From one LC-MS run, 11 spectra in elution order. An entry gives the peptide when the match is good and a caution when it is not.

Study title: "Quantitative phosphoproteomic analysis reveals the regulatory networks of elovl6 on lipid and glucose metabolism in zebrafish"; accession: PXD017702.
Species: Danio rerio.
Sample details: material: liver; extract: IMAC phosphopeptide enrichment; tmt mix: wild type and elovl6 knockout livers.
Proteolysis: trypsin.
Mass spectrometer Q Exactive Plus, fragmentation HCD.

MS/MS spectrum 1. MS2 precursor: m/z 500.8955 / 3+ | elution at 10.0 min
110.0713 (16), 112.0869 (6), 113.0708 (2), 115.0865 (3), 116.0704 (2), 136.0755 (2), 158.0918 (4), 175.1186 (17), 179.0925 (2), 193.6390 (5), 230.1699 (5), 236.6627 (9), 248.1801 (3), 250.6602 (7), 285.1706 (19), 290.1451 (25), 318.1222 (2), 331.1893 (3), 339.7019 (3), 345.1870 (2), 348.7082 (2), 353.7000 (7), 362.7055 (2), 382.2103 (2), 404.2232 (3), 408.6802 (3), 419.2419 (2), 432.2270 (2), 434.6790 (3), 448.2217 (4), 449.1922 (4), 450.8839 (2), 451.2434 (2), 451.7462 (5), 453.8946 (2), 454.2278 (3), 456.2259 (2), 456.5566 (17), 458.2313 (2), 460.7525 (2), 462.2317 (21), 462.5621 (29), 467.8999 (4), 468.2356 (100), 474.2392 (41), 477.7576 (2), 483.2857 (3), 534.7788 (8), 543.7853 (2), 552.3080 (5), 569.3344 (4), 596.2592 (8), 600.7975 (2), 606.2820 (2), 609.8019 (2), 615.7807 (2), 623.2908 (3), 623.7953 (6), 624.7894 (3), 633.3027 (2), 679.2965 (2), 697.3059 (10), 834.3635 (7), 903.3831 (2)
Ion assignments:
468.2356 p-H3PO4+++
285.1706 b(3)-H3PO4++
175.1186 y(1)
110.0713 Imm-H
697.3059 y(5)
596.2592 y(4)
534.7788 b(7)-H3PO4++
250.6602 b(2)++
834.3635 y(6)
353.7000 b(4)-H3PO4++
112.0869 Imm-R-NH3
230.1699 whole tag
193.6390 b(1)++
158.0918 y(1)-NH3
449.1922 y(3)
569.3344 b(3)-H3PO4
483.2857 b(2)-NH3
408.6802 y(6)-H2O++
404.2232 b(5)-H3PO4++
903.3831 y(7)-H3PO4
679.2965 y(5)-H2O
318.1222 y(2)-NH3
477.7576 b(6)-H3PO4++
Suggested sequence: (+229.16)-RNS(+79.97)HTFNC(+57.02)R
How sure: 0.99
Calculated mass: 1499.6656 Da | Intensity explained: 51% | Stretches of unproven order: N7-C8

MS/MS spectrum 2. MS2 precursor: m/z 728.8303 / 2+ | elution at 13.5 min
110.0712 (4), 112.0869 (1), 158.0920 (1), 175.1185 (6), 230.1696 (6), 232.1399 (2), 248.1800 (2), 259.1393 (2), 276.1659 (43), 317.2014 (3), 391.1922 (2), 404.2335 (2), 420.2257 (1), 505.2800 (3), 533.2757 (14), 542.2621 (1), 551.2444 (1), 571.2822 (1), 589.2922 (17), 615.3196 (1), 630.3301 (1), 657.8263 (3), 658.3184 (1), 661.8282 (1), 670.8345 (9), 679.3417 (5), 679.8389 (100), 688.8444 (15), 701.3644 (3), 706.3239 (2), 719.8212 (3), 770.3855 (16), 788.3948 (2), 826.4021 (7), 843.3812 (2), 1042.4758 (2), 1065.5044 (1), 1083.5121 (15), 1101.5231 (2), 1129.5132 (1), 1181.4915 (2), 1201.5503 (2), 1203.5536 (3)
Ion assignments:
679.8389 p-H3PO4++
276.1659 y(2)
589.2922 y(5)
770.3855 b(6)-H3PO4
1083.5121 b(9)-H3PO4
533.2757 b(3)
826.4021 y(8)-H3PO4
175.1185 y(1)
230.1696 whole tag
317.2014 b(1)
505.2800 a(3)
719.8212 p-H2O++
701.3644 b(5)
404.2335 b(2)
1181.4915 b(9)
1042.4758 y(10)-H3PO4
391.1922 y(3)
259.1393 y(2)-NH3
112.0869 Imm-R-NH3
658.3184 y(6)-H3PO4
630.3301 b(4)
571.2822 y(5)-H2O
158.0920 y(1)-NH3
Suggested sequence: (+229.16)-SSEPAS(+79.97)PTDTR
How sure: 0.98
Calculated mass: 1455.6446 Da | Intensity explained: 80% | Stretches of unproven order: P7-T8

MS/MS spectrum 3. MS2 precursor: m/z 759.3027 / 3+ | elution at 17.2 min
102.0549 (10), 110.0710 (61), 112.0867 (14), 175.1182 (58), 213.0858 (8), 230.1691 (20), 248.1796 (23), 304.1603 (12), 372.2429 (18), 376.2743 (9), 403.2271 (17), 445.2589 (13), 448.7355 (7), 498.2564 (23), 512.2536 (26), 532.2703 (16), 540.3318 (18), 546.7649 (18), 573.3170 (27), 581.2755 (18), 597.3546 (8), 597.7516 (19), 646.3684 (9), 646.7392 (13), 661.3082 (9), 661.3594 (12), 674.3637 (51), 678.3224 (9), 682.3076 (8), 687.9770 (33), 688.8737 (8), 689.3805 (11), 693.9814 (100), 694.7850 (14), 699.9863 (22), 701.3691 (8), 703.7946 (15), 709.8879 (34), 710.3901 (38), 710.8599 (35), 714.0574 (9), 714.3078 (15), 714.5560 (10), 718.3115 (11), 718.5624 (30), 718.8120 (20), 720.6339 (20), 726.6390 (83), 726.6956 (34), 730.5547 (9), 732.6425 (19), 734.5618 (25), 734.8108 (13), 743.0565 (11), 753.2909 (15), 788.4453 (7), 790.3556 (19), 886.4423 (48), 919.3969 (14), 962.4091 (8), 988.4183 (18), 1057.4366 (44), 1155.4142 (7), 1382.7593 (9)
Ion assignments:
726.6390 p-H3PO4+++
110.0710 Imm-H
175.1182 y(1)
674.3637 b(4)
886.4423 b(6)
573.3170 b(3)
512.2536 b(7)++
230.1691 whole tag
790.3556 y(6)
988.4183 y(8)-H3PO4
546.7649 b(8)-H3PO4++
403.2271 y(3)
532.2703 y(4)
753.2909 p-H2O+++
694.7850 b(10)-H3PO4++
919.3969 y(7)
112.0867 Imm-R-NH3
646.7392 y(10)-H3PO4++
445.2589 b(2)
304.1603 y(2)
102.0549 Imm-E
646.3684 a(4)
661.3082 y(5)
1155.4142 y(9)-H3PO4
Suggested sequence: (+229.16)-SQQTPDHS(+79.97)S(+79.97)EEEEVER
How sure: 0.99
Calculated mass: 2274.8882 Da | Intensity explained: 43% | Stretches of unproven order: S1-Q2, P5-D6

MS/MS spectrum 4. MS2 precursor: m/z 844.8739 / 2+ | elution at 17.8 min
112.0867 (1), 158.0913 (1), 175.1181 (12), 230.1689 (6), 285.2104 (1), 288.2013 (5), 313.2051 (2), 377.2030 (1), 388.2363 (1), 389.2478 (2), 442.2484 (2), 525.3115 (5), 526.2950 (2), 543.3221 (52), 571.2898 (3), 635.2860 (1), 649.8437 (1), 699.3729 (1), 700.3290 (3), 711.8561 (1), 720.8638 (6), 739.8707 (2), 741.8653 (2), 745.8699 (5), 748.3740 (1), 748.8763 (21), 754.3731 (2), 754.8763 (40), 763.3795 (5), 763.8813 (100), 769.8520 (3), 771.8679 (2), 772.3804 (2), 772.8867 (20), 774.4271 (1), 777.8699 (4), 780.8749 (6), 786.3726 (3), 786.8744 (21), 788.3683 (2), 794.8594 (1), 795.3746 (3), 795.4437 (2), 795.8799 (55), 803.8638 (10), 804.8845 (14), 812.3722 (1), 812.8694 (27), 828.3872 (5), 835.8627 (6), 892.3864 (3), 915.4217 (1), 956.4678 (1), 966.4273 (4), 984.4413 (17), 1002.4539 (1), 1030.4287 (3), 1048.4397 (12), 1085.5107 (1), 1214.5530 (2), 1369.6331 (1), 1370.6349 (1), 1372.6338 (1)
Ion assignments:
795.8799 p-H3PO4++
543.3221 y(5)
812.8694 p-CH4SO++
1048.4397 b(7)-H3PO4
175.1181 y(1)
230.1689 whole tag
835.8627 p-H2O++
288.2013 y(2)
525.3115 y(5)-H2O
828.3872 b(5)-CH4SO
892.3864 b(5)
700.3290 b(4)-CH4SO
571.2898 b(3)-CH4SO
442.2484 b(2)-CH4SO
526.2950 y(5)-NH3
1214.5530 y(11)-H3PO4
389.2478 y(3)
377.2030 b(1)
635.2860 b(3)
699.3729 y(7)-H3PO4
1085.5107 y(10)-H3PO4
915.4217 b(6)-CH4SO
956.4678 y(9)-H3PO4
112.0867 Imm-R-NH3
158.0913 y(1)-NH3
Suggested sequence: (+229.16)-M(+15.99)EEEQSS(+79.97)PGTLR
How sure: 0.90
Close rivals: (+229.16)-M(+15.99)EEEQS(+79.97)SPGTLR, 0.05
The site of the modification is ambiguous.
Calculated mass: 1687.7327 Da | Intensity explained: 40% | Stretches of unproven order: E4-Q5, S6-S7, P8-G9

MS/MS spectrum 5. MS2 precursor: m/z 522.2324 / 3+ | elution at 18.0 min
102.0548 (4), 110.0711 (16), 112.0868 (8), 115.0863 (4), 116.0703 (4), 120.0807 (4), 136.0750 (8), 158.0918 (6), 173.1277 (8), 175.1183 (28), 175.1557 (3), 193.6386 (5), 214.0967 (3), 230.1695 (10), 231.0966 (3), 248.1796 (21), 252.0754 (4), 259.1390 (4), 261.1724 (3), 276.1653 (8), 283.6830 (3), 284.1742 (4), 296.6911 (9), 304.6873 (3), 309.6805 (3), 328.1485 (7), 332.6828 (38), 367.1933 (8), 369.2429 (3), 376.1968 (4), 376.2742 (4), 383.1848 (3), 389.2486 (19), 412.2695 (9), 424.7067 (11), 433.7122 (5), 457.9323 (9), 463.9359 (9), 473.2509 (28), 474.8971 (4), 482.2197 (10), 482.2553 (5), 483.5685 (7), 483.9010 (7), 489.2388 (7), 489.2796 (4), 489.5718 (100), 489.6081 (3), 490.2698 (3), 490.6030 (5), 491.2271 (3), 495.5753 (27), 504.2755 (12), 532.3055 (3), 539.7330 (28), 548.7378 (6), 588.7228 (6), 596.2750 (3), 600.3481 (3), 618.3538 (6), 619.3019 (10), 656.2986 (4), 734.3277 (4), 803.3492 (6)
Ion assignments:
489.5718 p-H3PO4+++
332.6828 b(3)++
175.1183 y(1)
539.7330 b(7)-H3PO4++
389.2486 y(3)
504.2755 y(4)
424.7067 b(5)-H3PO4++
230.1695 whole tag
482.2197 b(6)-H3PO4++
619.3019 y(5)
367.1933 b(4)-H3PO4++
112.0868 Imm-R-NH3
136.0750 Imm-Y
276.1653 y(2)
588.7228 b(7)++
803.3492 y(7)-H3PO4
158.0918 y(1)-NH3
193.6386 b(1)++
259.1390 y(2)-NH3
734.3277 y(6)
596.2750 b(8)-H3PO4++
532.3055 b(2)-NH3
Suggested sequence: (+229.16)-RYDS(+79.97)DDDLTR
How sure: 0.99
Calculated mass: 1563.6769 Da | Intensity explained: 56% | Stretches of unproven order: Y2-D3

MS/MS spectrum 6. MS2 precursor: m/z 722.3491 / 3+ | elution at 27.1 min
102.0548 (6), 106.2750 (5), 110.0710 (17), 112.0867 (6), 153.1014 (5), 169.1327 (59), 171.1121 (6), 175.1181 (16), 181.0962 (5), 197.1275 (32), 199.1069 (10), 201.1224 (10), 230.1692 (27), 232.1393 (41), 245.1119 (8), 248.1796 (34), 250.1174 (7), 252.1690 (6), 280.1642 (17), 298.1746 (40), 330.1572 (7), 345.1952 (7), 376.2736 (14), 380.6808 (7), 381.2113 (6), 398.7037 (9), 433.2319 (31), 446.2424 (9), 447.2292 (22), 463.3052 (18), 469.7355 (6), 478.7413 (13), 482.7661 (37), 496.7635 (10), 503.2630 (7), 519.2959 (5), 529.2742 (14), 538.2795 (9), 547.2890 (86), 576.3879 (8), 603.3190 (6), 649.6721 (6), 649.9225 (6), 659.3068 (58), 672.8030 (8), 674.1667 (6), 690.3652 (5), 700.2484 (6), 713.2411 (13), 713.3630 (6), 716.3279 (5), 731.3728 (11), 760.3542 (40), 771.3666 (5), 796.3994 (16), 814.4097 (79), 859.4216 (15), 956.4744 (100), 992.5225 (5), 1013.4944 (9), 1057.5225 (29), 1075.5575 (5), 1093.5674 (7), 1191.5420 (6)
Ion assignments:
956.4744 y(9)
547.2890 b(3)
814.4097 b(6)-H3PO4
169.1327 PV-CO internal
659.3068 y(6)
232.1393 y(2)
760.3542 y(7)
298.1746 PVT internal
197.1275 PV internal
1057.5225 y(10)
230.1692 whole tag
280.1642 PVT-H2O internal
175.1181 y(1)
859.4216 y(8)
478.7413 y(9)++
731.3728 b(5)
199.1069 TP internal
201.1224 VT internal
446.2424 b(2)
380.6808 y(7)++
345.1952 b(1)
330.1572 y(6)++
713.3630 b(5)-H2O
1191.5420 b(9)-H2O
469.7355 y(9)-H2O++
112.0867 Imm-R-NH3
171.1121 TP-CO internal
181.0962 TP-H2O internal
519.2959 a(3)
Suggested sequence: (+229.16)-DTTPST(+79.97)PVTPVTPNTDGR
How sure: 0.90
Close rivals: (+229.16)-DTTPS(+79.97)TPVTPVTPNTDGR, 0.05
The site of the modification is ambiguous.
Calculated mass: 2164.0252 Da | Intensity explained: 67% | Stretches of unproven order: P4-S5, T6-V8, P13-D16

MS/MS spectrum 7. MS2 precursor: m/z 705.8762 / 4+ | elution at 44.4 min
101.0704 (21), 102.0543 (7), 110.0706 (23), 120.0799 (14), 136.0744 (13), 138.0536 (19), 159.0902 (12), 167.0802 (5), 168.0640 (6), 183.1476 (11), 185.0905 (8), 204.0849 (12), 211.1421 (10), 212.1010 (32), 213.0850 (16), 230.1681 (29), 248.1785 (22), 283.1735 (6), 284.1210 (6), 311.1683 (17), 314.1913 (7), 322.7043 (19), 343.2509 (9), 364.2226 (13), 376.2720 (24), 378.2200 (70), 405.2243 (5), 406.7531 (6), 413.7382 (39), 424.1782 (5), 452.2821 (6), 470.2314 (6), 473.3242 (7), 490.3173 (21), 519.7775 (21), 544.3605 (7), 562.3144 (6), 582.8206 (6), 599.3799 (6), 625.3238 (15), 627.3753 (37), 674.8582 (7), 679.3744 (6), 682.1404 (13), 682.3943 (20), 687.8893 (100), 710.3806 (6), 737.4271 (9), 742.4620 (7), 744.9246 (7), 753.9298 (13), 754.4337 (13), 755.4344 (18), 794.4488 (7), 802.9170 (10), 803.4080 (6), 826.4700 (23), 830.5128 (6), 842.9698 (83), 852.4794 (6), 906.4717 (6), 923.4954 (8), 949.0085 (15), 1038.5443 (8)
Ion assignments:
687.8893 y(12)-H3PO4++
842.9698 y(15)-H3PO4++
378.2200 b(4)++
413.7382 b(5)++
627.3753 b(3)
212.1010 PN internal
230.1681 whole tag
826.4700 b(5)
110.0706 Imm-H
490.3173 b(2)
519.7775 b(7)++
101.0704 Imm-Q
755.4344 b(4)
311.1683 PNV internal
213.0850 PD internal
949.0085 y(17)-H3PO4++
625.3238 b(9)++
120.0799 Imm-F
183.1476 PL-CO internal
211.1421 PL internal
737.4271 b(4)-H2O
343.2509 b(1)
1038.5443 b(7)
923.4954 y(8)-H3PO4
185.0905 PD-CO internal
314.1913 b(3)++
674.8582 b(10)++
102.0543 Imm-E
794.4488 y(14)-H3PO4++
470.2314 y(4)-H3PO4
452.2821 PLLQ internal
599.3799 a(3)
284.1210 APD internal
582.8206 y(10)-H3PO4++
405.2243 b(5)-NH3++
424.1782 PDPN internal
Suggested sequence: (+229.16)-IFHQAPDPNVPLLQPLSRPES(+79.97)R
How sure: 0.80
Close rivals: (+229.16)-IFHQAPDPNVPLLQPLS(+79.97)RPESR, 0.15
The site of the modification is ambiguous.

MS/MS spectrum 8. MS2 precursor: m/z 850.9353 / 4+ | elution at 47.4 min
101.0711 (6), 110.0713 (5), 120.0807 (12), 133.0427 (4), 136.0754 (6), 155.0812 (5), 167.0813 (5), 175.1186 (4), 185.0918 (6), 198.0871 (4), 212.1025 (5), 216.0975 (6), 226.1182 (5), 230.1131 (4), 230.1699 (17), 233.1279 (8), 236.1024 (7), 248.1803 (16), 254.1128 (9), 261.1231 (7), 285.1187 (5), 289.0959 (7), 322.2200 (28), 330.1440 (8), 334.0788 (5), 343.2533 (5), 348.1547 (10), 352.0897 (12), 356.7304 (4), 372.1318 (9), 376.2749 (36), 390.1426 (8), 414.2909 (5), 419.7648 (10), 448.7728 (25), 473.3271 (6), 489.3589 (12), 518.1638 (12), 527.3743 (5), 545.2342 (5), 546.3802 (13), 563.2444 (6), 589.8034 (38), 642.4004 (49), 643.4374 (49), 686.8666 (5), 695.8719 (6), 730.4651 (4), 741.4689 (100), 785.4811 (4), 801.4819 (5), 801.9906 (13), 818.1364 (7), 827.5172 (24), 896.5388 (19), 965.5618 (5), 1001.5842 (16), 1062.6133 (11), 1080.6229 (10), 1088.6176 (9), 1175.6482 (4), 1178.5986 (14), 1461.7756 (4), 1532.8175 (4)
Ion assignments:
741.4689 b(5)
642.4004 b(4)
643.4374 y(4)
589.8034 y(9)++
376.2749 y(1)
322.2200 y(4)++
448.7728 y(7)-H3PO4++
827.5172 y(6)
896.5388 y(7)-H3PO4
230.1699 whole tag
1001.5842 b(7)
1178.5986 y(9)
546.3802 y(3)
352.0897 PSS(+79.97) internal
489.3589 y(2)
1080.6229 y(9)-H3PO4
348.1547 PYS internal
372.1318 TC(+57.02)Q-H2O internal
1088.6176 b(8)
233.1279 PY-CO internal
330.1440 PYS-H2O internal
390.1426 TC(+57.02)Q internal
261.1231 PY internal
289.0959 C(+57.02)Q internal
101.0711 Imm-Q
185.0918 PS internal
136.0754 Imm-Y
563.2444 PYSSQ internal
216.0975 SQ internal
527.3743 b(3)
212.1025 QT-H2O internal
167.0813 PS-H2O internal
343.2533 b(1)
334.0788 PSS(+79.97)-H2O internal
414.2909 b(2)
155.0812 PG internal
730.4651 y(5)
230.1131 QT internal
356.7304 y(5)-H2O++
1532.8175 b(13)
133.0427 Imm-C(cam)
1175.6482 b(9)
1461.7756 b(12)
198.0871 SQ-H2O internal
Suggested sequence: (+229.16)-LALDVPYSSQSAASTC(+57.02)QTLPSS(+79.97)PSPGLK(+229.16)
How sure: 0.99
Calculated mass: 3399.7039 Da | Intensity explained: 81% | Stretches of unproven order: P6-Y7, Q10-A12, S14-L19, P20-S22

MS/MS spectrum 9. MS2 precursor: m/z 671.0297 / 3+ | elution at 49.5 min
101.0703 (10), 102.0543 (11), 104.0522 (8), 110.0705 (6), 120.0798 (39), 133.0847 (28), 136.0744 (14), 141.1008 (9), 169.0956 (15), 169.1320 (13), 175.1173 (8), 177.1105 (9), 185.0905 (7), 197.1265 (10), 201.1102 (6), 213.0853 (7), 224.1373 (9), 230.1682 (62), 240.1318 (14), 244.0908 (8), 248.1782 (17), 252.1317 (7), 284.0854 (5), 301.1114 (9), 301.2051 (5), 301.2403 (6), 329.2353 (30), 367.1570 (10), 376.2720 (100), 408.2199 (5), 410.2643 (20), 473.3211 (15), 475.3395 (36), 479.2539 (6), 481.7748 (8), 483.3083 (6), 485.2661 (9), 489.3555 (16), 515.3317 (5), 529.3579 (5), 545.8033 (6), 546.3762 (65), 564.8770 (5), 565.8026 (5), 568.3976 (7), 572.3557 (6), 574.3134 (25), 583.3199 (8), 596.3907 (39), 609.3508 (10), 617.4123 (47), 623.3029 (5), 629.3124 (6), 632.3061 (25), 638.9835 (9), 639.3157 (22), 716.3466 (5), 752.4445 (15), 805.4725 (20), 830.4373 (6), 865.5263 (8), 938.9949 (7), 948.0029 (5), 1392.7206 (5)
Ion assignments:
376.2720 y(1)
546.3762 y(3)
230.1682 whole tag
617.4123 y(4)
596.3907 b(4)
329.2353 b(1)
805.4725 y(6)
489.3555 y(2)
752.4445 b(6)-H3PO4
101.0703 Imm-Q
301.1114 DQG internal
104.0522 Imm-M
865.5263 b(7)-H3PO4
568.3976 a(4)
301.2403 a(1)
483.3083 b(3)
Suggested sequence: (+229.16)-VPGLSS(+79.97)IDQGMAGLK(+229.16)
How sure: 0.60
Close rivals: (+229.16)-VPGLS(+79.97)SIDQGMAGLK(+229.16), 0.40
The site of the modification is ambiguous.

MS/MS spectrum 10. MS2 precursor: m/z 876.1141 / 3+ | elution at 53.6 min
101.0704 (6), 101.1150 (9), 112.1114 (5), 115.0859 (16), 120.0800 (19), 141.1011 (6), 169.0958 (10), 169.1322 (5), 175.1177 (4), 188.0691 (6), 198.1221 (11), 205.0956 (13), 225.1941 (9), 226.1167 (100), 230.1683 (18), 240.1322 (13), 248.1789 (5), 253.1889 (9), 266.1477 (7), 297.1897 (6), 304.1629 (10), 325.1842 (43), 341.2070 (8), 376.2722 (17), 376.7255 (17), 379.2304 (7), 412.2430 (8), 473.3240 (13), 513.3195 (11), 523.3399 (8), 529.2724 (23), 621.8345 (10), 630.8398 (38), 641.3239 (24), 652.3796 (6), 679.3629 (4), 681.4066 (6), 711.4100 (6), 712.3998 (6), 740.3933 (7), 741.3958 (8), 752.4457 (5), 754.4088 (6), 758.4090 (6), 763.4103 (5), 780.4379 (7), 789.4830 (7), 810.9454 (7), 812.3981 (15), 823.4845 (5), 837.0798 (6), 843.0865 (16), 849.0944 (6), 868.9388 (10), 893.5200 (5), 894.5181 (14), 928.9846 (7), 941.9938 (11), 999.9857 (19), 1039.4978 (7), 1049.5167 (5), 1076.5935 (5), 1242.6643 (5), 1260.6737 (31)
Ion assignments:
325.1842 VPQ internal
630.8398 b(8)-H3PO4++
1260.6737 b(8)-H3PO4
641.3239 PPALFD internal
529.2724 y(4)
120.0800 Imm-F
999.9857 b(14)++
230.1683 whole tag
812.3981 b(11)++
205.0956 y(1)
868.9388 b(12)++
304.1629 y(2)
266.1477 PPA internal
379.2304 PPAL internal
789.4830 b(3)
101.0704 Imm-Q
1076.5935 b(6)
1049.5167 b(15)++
763.4103 b(11)-H3PO4++
679.3629 b(9)-H3PO4++
Suggested sequence: (+229.16)-K(+229.16)SDASETT(+79.97)PPALFDVPQVW
How sure: 0.80
Close rivals: (+229.16)-K(+229.16)SDASET(+79.97)TPPALFDVPQVW, 0.20
The site of the modification is ambiguous.

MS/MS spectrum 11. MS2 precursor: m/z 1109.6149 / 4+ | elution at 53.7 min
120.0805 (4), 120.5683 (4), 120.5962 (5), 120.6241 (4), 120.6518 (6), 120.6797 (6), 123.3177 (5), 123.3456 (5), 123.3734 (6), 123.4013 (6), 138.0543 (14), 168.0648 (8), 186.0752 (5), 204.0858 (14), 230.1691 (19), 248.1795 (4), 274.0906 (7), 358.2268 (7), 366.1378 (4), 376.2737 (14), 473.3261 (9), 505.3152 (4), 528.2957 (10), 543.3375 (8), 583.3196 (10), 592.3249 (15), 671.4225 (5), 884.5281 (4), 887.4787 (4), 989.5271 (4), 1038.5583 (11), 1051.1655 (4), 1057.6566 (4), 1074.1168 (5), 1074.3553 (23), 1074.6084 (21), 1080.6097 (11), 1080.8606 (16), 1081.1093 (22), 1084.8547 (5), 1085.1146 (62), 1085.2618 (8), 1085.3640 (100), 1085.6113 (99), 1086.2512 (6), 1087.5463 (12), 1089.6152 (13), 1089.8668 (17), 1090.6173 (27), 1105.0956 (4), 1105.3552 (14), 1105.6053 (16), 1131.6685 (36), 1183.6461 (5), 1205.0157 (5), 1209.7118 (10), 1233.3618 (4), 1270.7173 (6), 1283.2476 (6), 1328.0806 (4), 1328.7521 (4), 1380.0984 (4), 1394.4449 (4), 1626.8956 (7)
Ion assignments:
1085.3640 p-H3PO4++++ M+1
1085.6113 p-H3PO4++++ M+2
1085.1146 p-H3PO4++++
1131.6685 y(18)++
230.1691 whole tag
1105.6053 p-NH3++++ M+1
592.3249 b(6)++
1105.3552 p-NH3++++
376.2737 y(1)
1087.5463 b(15)++
1038.5583 b(15)-H3PO4++
528.2957 b(3)-H3PO4
583.3196 b(6)-H2O++
1209.7118 y(20)++
543.3375 b(6)-H3PO4++
1626.8956 y(27)++
358.2268 b(1)
1283.2476 y(21)++
1270.7173 y(30)+++
671.4225 y(9)++
1183.6461 b(6)
884.5281 y(13)++
505.3152 y(2)
1105.0956 p-H2O++++
120.0805 Imm-F
Suggested sequence: (+229.16)-QTS(+79.97)LSK(+229.16)PPESNYFGVPLANVVTPERPIPLFIEK(+229.16)
How sure: 0.50
Close rivals: (+229.16)-QT(+79.97)SLSK(+229.16)PPESNYFGVPLANVVTPERPIPLFIEK(+229.16), 0.30; (+229.16)-QTSLS(+79.97)K(+229.16)PPESNYFGVPLANVVTPERPIPLFIEK(+229.16), 0.05
The site of the modification is ambiguous.